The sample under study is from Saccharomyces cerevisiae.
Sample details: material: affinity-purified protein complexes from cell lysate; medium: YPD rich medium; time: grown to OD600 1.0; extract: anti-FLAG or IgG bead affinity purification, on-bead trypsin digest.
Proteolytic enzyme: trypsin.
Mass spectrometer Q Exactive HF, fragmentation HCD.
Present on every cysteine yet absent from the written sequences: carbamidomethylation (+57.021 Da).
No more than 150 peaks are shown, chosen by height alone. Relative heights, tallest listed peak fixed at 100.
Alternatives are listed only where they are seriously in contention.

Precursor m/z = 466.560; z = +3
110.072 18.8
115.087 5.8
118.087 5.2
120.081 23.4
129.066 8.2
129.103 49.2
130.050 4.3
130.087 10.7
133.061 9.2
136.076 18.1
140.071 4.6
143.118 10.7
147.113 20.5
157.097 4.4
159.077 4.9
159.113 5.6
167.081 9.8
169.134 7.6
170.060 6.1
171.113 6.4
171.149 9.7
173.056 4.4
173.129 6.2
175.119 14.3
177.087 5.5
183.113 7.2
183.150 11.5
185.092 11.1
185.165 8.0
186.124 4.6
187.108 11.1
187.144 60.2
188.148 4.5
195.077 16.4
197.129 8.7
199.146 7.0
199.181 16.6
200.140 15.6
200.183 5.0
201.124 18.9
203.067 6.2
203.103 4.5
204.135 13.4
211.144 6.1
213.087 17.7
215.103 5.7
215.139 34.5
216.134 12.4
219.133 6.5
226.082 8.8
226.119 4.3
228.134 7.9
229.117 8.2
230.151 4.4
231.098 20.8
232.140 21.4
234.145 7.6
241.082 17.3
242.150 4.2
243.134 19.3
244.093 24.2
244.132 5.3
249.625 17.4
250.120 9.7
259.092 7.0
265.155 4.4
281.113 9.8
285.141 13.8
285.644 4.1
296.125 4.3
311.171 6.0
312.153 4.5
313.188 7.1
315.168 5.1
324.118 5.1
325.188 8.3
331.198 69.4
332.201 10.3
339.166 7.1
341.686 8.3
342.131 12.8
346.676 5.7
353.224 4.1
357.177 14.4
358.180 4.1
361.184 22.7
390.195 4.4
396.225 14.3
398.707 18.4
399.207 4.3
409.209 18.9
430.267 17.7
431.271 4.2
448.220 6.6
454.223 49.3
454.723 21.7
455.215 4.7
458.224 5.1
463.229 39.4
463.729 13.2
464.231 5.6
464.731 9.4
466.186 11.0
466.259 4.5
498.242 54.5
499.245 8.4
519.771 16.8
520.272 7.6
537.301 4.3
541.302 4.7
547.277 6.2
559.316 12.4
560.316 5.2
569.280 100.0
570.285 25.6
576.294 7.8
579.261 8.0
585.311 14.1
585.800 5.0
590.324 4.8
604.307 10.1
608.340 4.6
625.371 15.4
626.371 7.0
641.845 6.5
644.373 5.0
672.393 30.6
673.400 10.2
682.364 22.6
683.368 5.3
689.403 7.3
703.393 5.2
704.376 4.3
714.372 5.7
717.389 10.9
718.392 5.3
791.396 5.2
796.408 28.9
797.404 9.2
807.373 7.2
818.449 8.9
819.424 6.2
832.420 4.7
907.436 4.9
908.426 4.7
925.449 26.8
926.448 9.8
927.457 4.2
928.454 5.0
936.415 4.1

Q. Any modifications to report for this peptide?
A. No modification to report.

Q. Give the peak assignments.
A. 175.12 = y1 +R; 232.14 = y2 +G; 361.18 = y3 +E; 498.24 = y4 +H; 249.63 = y4++; 569.28 = y5 +A; 285.14 = y5++; 682.36 = y6 +I; 341.69 = y6++; 796.41 = y7 +N; 398.71 = y7++; 925.45 = y8 +E; 463.23 = y8++; 519.77 = y9++ +L; 259.09 = b2 +EE; 390.20 = y7-NH3++; 907.44 = y8-H2O; 908.43 = y8-NH3; 454.22 = y8-H2O++; 241.08 = b2-H2O; 342.13 = b3-H2O; 455.22 = b4-H2O; 231.10 = a2; 339.17 = internal LEN-H2O; 357.18 = internal LEN; 458.22 = internal TLEN; 110.07 = immonium H; 285.64 = y5++ 13C; 358.18 = internal LEN 13C; 399.21 = y7++ 13C; 454.72 = y8-H2O++ 13C; 463.73 = y8++ 13C; 464.23 = y8++ 13C2; 499.25 = y4 13C; 520.27 = y9++ 13C; 570.29 = y5 13C; 683.37 = y6 13C; 797.40 = y7 13C; 926.45 = y8 13C; 927.46 = y8 13C2

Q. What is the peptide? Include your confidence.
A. EETLENIAHEGR - 99%

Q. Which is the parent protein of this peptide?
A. tRNA(Thr) (cytosine(32)-N(3))-methyltransferase (ABP140, Q08641), residues 297 to 308.